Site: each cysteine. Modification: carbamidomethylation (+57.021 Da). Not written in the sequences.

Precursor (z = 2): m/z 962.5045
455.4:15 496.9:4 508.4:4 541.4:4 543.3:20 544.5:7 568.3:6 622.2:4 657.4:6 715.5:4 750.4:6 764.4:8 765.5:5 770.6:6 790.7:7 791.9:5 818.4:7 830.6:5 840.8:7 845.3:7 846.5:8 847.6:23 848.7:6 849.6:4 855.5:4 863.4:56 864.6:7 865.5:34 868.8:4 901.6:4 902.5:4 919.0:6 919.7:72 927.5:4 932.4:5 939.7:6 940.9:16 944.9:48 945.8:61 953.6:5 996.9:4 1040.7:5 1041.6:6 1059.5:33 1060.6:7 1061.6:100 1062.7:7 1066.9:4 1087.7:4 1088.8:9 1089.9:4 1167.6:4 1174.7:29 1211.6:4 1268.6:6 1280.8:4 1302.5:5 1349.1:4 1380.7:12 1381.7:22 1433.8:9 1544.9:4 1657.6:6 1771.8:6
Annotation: 865.5 [y8], 1061.6 [y10 +PV], 1174.7 [y11 +L], 1433.8 [y13 +MQ], 855.5 [y15++ +YI], 622.2 [b5], 750.4 [b6 +Q], 863.4 [b7 +L], 1059.5 [b9 +PV], 1544.9 [b14], 1771.8 [b16 +LN], 1041.6 [b9-H2O], 953.6 [prec-H2O++], 864.6 [b7 isotope], 1060.6 [b9 isotope], 1062.7 [y10 isotope]
Proposed peptide: VDYIMQLPVPMDAALNK[Label:13C(6)] - firm
Modifications: a heavy SILAC label on K17; Molecular formula: C80[13C]6H140N20O25S2; Theoretical neutral mass: 1922.9941 Da; Precursor error: +0.2 ppm; Backbone bonds with an ion: 8 of 16; Protein: Ubiquitin carboxyl-terminal hydrolase 5 (Usp5, P56399); Protein's organism: Mus musculus; Precursor neutral mass: 1922.994 Da

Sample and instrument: The sample comes from Mus musculus. Recorded for this sample: strain: TtT/GF; material: cultured cells; silac mix: vehicle (light) and TGFβ (heavy); fraction: fraction 2. The digest was prepared with trypsin. Spectra were acquired on LTQ Orbitrap. Fragment masses are of low resolution, good to about 0.5 m/z.